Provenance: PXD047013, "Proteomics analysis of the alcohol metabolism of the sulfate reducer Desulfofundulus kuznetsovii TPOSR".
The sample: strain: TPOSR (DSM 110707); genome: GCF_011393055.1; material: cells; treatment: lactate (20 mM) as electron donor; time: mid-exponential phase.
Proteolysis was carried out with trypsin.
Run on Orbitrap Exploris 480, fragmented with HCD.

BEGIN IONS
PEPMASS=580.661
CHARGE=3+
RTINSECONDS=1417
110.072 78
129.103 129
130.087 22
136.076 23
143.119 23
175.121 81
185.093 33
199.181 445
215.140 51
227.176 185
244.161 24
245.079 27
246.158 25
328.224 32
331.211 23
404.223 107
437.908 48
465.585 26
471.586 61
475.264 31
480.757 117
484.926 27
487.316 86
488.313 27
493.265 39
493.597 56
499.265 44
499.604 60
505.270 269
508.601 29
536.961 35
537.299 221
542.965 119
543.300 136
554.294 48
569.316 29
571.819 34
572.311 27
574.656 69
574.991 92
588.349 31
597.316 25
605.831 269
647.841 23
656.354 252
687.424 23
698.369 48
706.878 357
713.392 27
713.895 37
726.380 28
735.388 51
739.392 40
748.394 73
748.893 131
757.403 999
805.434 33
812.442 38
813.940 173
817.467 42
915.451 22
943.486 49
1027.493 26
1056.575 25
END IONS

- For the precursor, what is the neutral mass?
  The m/z less the proton mass (1.00728), all multiplied by 3, is 1738.961 Da.

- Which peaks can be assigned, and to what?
    175.121 y1+
  331.211 y3+
  487.316 y4+
  244.161 y4++
  480.757 y9++
  537.299 y10++
  605.831 y11++
  656.354 y12++
  706.878 y13++
  471.586 y13+++
  757.403 y14++
  505.270 y14+++
  813.940 y15++
  542.965 y15+++
  227.176 b2+
  328.224 b3+
  812.442 y8-NH3+
  943.486 y9-NH3+
  1056.575 y10-NH3+
  597.316 y11-NH3++
  647.841 y12-NH3++
  698.369 y13-NH3++
  748.394 y14-H2O++
  748.893 y14-NH3++
  805.434 y15-NH3++
  199.181 a2+
  574.656 p-H2O+++
  215.140 internal-LT
  110.072 imm(H)
  543.300 y15+++ isotope
  574.991 p-H2O+++ isotope

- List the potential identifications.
  LLTTTHLMGGLDRGVR
Probability: 0.99